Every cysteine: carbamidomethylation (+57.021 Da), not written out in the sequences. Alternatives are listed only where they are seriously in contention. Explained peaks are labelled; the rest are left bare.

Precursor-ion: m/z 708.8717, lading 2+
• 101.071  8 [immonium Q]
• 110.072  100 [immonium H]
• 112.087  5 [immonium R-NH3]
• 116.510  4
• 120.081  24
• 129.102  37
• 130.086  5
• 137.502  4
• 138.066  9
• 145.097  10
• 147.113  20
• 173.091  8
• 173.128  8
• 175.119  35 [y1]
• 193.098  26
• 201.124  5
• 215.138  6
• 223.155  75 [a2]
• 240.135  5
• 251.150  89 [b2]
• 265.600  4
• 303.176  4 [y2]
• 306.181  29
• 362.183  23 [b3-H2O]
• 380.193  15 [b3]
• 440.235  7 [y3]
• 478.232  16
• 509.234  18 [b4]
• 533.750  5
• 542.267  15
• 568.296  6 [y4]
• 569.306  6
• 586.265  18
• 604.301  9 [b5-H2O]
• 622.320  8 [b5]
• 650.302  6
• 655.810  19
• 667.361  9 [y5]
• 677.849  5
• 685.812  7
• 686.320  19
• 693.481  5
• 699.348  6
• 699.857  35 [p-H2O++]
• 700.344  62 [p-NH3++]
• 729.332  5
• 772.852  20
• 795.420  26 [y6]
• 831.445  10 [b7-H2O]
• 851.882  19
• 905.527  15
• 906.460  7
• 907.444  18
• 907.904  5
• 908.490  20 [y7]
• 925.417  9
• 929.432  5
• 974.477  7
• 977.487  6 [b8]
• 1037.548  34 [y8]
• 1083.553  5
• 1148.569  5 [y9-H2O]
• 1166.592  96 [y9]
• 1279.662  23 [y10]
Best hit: HLEEIQVQHQR
Probability correct: 99%
Mods: none
Molecular formula: C60H97N21O19
Cleavages seen: 10 of 10
Source protein: Coiled-coil domain-containing protein 77 (CCDC77, Q9BR77)
Protein positions: 253-263
Species: Homo sapiens
Residues the ladder does not order: none

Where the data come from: The material is from Homo sapiens. The sample: run type: fraction series; strain: Hep3B; material: cells; health: hepatocellular carcinoma; method: Q Exactive, data-dependent LC-MS/MS; fraction: fraction 22. Peptides were fragmented with HCD.